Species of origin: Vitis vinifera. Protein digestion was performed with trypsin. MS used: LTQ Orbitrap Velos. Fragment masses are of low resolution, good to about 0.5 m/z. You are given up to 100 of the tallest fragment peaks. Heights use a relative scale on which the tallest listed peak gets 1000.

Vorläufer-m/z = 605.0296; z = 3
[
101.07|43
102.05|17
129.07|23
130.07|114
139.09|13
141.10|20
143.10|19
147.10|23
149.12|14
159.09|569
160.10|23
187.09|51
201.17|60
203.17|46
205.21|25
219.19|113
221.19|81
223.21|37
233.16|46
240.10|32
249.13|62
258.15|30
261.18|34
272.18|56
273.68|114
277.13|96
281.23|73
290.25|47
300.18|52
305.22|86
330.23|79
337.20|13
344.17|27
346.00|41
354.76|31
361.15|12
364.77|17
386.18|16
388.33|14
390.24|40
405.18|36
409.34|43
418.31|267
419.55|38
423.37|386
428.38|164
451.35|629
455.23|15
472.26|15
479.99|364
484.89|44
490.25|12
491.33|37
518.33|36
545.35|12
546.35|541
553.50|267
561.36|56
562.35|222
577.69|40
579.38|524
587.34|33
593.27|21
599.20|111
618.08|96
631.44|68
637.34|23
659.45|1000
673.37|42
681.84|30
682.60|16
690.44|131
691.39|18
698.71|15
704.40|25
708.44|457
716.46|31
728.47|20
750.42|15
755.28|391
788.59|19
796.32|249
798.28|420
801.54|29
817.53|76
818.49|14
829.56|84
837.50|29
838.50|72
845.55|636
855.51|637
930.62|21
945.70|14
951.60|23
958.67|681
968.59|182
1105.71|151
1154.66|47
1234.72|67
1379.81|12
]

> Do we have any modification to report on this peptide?
Yes, report an iTRAQ 8-plex tag on the N-terminus and an iTRAQ 8-plex tag on K9.

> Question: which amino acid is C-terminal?
It is lysine (K).

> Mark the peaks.
451.35 -> y1 | 579.38 -> y2 | 290.25 -> y2 2+ | 708.44 -> y3 | 354.76 -> y3 2+ | 855.51 -> y4 | 428.38 -> y4 2+ | 968.59 -> y5 | 484.89 -> y5 2+ | 1154.66 -> y6 | 418.31 -> b1 | 546.35 -> b2 | 273.68 -> b2 2+ | 659.45 -> b3 | 845.55 -> b4 | 423.37 -> b4 2+ | 958.67 -> b5 | 479.99 -> b5 2+ | 1105.71 -> b6 | 553.50 -> b6 2+ | 1234.72 -> b7 | 618.08 -> b7 2+ | 681.84 -> b8 2+ | 561.36 -> y2-H2O | 562.35 -> y2-NH3 | 690.44 -> y3-H2O | 837.50 -> y4-H2O | 838.50 -> y4-NH3 | 951.60 -> y5-NH3 | 390.24 -> a1 | 518.33 -> a2 | 631.44 -> a3 | 599.20 -> precursor-H2O 3+ | 159.09 -> imm(W) | 691.39 -> y3-H2O M+1

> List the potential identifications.
[iTRAQ8plex]-IQIWLFEQK[iTRAQ8plex]
Match confidence: firm, 99%

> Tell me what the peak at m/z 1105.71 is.
The peak at m/z 1105.71 is assigned to b6, which represents the first 6 residues (IQIWLF), charge 1+.

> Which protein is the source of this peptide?
Small nuclear ribonucleoprotein E (VitviT2T_025873, A0ABY9DKF2), residues 27 to 35.

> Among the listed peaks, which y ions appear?
y1, y2, y3, y4, y5 and y6.